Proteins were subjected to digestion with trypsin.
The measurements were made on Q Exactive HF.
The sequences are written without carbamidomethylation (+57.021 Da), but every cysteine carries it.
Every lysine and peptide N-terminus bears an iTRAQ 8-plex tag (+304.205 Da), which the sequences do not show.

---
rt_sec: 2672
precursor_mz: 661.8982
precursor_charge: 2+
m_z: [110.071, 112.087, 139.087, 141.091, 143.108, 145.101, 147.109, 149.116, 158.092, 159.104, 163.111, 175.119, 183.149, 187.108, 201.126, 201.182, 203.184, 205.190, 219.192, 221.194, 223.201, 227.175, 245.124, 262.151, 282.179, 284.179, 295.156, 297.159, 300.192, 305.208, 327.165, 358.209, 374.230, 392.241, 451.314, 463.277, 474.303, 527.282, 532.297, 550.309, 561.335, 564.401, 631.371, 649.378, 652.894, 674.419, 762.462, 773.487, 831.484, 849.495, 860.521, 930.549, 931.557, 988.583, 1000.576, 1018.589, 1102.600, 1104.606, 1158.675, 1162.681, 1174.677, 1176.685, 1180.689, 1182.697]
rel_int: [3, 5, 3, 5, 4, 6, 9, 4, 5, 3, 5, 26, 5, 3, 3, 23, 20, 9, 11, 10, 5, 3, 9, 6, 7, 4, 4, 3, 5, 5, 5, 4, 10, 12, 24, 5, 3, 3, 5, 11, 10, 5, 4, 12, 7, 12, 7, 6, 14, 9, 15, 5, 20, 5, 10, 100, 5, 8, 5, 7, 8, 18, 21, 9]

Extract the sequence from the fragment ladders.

Precursor m/z = 661.8982, charge = 2+, neutral mass = 1321.782 Da.

y ions, from the C-terminus, starting at water plus a proton (19.018):
y1 175.119: +156.101 = R
y2 262.151: +87.032 = S
y4 474.303: +212.152 = maybe L/I + V; order not shown
y5 561.335: +87.032 = S
y6 674.419: +113.084 = L/I
y7 773.487: +99.068 = V
y8 860.521: +87.034 = S
y9 931.557: +71.036 = A
Remaining mass between the last y ion and MH+: 391.23 = S with the terminal +304.21

b ions read from the N-terminal end; the starting point is a proton (1.007):
b1 392.241: +391.234 = S with the terminal +304.21
b2 463.277: +71.036 = A
b3 550.309: +87.032 = S
b4 649.378: +99.069 = V
b5 762.462: +113.084 = L/I
b6 849.495: +87.033 = S

What the steps support is SASVLS[212.152]SR; they leave the rest open. L = Leu or Ile.

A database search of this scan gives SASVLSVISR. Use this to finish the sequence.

VI accounts for the 212.152 gap (calc. 212.152).
Its calculated mass is 1321.787 Da, and the precursor gives 1321.782.

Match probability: 0.99
Peak assignments:
y(1) 175.119
y(9) 931.557
y(8) 860.521
b(6)-H2O 831.484
b(4) 649.378
b(1) 392.241
y(6) 674.419
b(3) 550.309
y(5) 561.335
y(2)-NH3 245.124
b(6) 849.495
precursor-H2O^2 652.894
internal SVL-H2O 282.179
b(5) 762.462
y(7) 773.487
y(2) 262.151
b(2) 463.277
b(7)-H2O 930.549
y(1)-NH3 158.092
b(3)-H2O 532.297
internal SVL 300.192
imm R-NH3 112.087
y(3)-NH3 358.209
b(4)-H2O 631.371
y(4) 474.303